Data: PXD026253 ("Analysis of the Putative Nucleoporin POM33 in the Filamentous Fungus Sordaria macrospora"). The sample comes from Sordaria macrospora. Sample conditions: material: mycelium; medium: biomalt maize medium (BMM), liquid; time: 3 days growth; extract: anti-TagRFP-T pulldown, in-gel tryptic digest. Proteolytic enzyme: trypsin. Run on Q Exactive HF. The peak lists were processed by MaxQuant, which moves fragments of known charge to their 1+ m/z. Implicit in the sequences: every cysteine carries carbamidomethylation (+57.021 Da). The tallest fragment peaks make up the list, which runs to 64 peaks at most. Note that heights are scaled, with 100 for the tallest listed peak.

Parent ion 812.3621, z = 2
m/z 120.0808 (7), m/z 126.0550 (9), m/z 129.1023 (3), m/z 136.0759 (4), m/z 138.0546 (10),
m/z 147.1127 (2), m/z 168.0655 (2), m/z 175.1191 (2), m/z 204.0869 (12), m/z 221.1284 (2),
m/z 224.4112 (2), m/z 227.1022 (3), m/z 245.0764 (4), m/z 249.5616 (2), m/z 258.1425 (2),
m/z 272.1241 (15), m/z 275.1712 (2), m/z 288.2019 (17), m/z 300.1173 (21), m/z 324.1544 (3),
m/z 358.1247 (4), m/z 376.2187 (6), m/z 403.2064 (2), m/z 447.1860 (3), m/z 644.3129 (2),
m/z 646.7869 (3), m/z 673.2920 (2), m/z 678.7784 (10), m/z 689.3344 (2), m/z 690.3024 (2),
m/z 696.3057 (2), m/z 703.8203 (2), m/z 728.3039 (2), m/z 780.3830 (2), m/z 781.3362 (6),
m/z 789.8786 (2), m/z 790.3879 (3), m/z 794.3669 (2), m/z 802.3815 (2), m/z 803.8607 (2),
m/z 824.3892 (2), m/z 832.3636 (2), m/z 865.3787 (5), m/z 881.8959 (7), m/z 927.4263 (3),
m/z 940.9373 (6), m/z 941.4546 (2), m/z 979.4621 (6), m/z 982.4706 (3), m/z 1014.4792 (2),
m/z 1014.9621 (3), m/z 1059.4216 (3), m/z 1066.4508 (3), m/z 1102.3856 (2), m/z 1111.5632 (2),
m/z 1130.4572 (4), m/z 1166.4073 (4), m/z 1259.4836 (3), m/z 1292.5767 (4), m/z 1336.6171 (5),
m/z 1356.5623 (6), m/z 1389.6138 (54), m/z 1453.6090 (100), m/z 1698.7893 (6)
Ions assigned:
ion	m/z
y1 +R	175.1191
y2 +L	288.2019
y6	781.3362
y8 +YD	1059.4216
y9 +A	1130.4572
y10 +E	1259.4836
y11 +P	1356.5623
y11 2+	678.7784
y12 +P	1453.6090
y7-CH4SO	832.3636
y12-CH4SO	1389.6138
int. PPE	324.1544
Y immonium	136.0759
Proposed peptide: AVPPEAYDAM(+15.99)CDLR
Confidence: 0.99
Alternatives: none close
PTMs: oxidation on M10 | Molecular formula: C68H106N18O24S2 | Explained intensity: 50% | Protein match: Hydroxymethylglutaryl-CoA synthase (SMACR_06340, A0A8S8ZYV6) | Precursor neutral mass: 1622.710 Da | Residues whose order the peaks leave open: A1-V2, Y7-D8, A9-D12